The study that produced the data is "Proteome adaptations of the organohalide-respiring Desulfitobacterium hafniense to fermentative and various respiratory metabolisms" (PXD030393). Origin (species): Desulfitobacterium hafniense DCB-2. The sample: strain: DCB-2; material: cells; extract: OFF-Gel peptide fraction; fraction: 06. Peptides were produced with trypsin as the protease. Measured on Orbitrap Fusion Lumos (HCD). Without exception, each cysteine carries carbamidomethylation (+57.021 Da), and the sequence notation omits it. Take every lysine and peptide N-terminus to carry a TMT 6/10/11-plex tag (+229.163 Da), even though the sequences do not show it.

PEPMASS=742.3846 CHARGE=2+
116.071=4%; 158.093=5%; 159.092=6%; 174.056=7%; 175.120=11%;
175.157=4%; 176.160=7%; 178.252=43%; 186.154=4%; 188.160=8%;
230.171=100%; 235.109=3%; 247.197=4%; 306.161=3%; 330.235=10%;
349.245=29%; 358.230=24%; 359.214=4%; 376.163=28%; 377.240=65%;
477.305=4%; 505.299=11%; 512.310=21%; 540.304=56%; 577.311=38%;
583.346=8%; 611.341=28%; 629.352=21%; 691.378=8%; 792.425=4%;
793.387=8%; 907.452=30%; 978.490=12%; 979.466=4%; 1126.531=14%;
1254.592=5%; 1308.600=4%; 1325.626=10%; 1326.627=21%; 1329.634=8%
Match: QFWTDAIW[Dioxidation]R (confidence 90%)
Modifications: dioxidation on W8; Elemental formula: C67[13C]4H99N16[15N]O18; Monoisotopic mass: 1482.7459 Da; Error: +5.9 ppm; Intensity explained: 46%; Backbone bonds with an ion: 7 of 8; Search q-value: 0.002; Protein match: Iron-sulfur cluster carrier protein (Dhaf_1985, B8FRB0); Protein positions: 136-144; Organism: Desulfitobacterium hafniense; Measured neutral mass: 1482.755 Da
Explained peaks:
  175.120 y1
  577.311 y4
  793.387 y6
  979.466 y7
  1126.531 y8
  358.230 b1
  505.299 b2
  691.378 b3
  792.425 b4
  907.452 b5
  978.490 b6
  158.093 y1-NH3
  376.163 y2-NH3
  330.235 a1
  477.305 a2
  159.092 imm W
  230.171 cleaved tag